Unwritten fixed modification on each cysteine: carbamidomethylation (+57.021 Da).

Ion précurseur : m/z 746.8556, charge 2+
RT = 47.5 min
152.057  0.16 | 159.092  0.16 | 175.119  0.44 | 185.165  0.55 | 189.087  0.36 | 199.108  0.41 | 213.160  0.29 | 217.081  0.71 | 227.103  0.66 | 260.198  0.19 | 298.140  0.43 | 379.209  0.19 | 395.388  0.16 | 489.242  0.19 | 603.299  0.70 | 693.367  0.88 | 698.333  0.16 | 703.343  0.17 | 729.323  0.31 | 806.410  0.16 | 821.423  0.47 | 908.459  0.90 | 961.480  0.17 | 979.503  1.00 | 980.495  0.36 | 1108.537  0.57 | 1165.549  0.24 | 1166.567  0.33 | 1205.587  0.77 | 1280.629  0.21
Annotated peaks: 175.119 -> y1, 379.209 -> y3, 693.367 -> y7, 821.423 -> y8, 908.459 -> y9, 979.503 -> y10, 1108.537 -> y11, 1205.587 -> y12, 603.299 -> y12++, 703.343 -> y14++, 217.081 -> b2, 961.480 -> y10-H2O, 189.087 -> a2, 199.108 -> int. PE-CO, 227.103 -> int. PE, 298.140 -> int. EAP
Putative IDs:
1. SEAPEASQGGSLGFR, 99%
PTMs: none; Chemical formula: C62H97N19O24; Theoretical neutral mass: 1491.6954 Da; Mass error: +0.8 ppm; Matched intensity: 72%; Bond coverage: 10 of 14; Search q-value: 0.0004; Protein match: Chaperone SurA (surA, Q1LRA3); Position in protein: 279-293; Species: Cupriavidus metallidurans; Observed mass: 1491.697 Da; Termini: one end was not made by the enzyme; Residues whose order the peaks leave open: G9-L12, G13-F14

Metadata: Sample: Cupriavidus metallidurans CH34. Conditions of this sample: medium: Tris-buffered mineral salt medium with sodium gluconate. Digestion: trypsin. Tandem mass spectra were obtained on Orbitrap Exploris 480 by means of HCD fragmentation.